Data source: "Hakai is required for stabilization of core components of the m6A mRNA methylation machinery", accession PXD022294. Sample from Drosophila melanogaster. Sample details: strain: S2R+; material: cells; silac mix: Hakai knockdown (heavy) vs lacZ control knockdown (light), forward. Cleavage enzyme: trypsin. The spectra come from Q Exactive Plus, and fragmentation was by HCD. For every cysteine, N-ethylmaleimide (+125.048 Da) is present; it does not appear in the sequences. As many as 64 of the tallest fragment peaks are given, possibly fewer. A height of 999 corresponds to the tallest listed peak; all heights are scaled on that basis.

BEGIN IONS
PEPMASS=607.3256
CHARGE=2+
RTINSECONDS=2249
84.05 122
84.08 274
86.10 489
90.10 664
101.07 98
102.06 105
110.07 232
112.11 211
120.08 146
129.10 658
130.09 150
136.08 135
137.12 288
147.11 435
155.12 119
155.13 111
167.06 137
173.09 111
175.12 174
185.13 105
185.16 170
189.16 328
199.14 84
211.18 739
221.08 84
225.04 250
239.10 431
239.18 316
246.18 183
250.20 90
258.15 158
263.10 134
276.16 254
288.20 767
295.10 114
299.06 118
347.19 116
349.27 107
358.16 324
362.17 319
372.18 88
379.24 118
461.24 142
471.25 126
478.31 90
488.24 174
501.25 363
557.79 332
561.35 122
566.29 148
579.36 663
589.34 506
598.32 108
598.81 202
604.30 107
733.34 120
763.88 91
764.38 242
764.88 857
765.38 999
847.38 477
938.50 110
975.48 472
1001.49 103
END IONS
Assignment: (+26)-VLKNEAQEEK
Probability correct: 40%
Close rivals: nothing close
Precursor neutral mass: 1212.637 Da
Peak assignments: 147.11 -> y1 +K | 276.16 -> y2 +E | 604.30 -> y5 +AQE | 733.34 -> y6 +E | 847.38 -> y7 +N | 975.48 -> y8 +K | 488.24 -> y8++ | 239.18 -> b2 +(+26)-VL | 938.50 -> b8 | 129.10 -> y1-H2O | 130.09 -> y1-NH3 | 258.15 -> y2-H2O | 461.24 -> b8-NH3++ | 211.18 -> a2 | 598.32 -> parent-H2O++ | 598.81 -> parent-NH3++ | 84.05 -> imm(E-H2O) | 84.08 -> imm(K-NH3) | 86.10 -> imm(L/I) | 101.07 -> imm(Q) | 102.06 -> imm(E)